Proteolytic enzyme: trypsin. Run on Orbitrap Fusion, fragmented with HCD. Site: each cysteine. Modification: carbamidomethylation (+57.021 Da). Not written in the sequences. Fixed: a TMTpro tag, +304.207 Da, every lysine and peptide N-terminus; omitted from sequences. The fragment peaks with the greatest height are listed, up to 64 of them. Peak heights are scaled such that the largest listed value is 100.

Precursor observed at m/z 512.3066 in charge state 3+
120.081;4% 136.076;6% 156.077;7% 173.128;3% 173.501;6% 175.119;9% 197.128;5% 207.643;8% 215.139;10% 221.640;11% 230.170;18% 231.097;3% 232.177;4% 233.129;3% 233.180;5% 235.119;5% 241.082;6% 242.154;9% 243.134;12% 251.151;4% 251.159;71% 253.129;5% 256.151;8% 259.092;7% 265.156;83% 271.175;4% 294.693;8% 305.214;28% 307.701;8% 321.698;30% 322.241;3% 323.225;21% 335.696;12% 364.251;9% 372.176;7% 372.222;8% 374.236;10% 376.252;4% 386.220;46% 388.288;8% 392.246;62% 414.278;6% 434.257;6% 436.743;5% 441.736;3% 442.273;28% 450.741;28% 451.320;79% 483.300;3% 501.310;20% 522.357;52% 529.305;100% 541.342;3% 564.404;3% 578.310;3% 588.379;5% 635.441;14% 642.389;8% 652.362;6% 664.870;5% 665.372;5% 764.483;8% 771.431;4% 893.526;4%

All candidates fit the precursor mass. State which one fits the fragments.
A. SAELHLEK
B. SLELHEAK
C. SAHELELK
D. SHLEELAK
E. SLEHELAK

SHLEELAK (D).

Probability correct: 0.99
Identified fragments: y1 +K 451.32, y2 +A 522.36, y3 +L 635.44, y4 +E 764.48, y5 +E 893.53, b1 +S 392.25, b2 +H 529.31, b2++ 265.16, b3 +L 642.39, b3++ 321.70, b4 +E 771.43, b4++ 386.22, b5++ +E 450.74, y4-NH3++ 374.24, b2-H2O++ 256.15, b5-H2O++ 441.74, a1 364.25, a2 501.31, internal-LE-CO 215.14, internal-EE-CO 231.10, internal-EE-H2O 241.08, internal-LE 243.13, internal-HL 251.15, internal-EE 259.09, internal-LEE 372.18, intact tag 305.21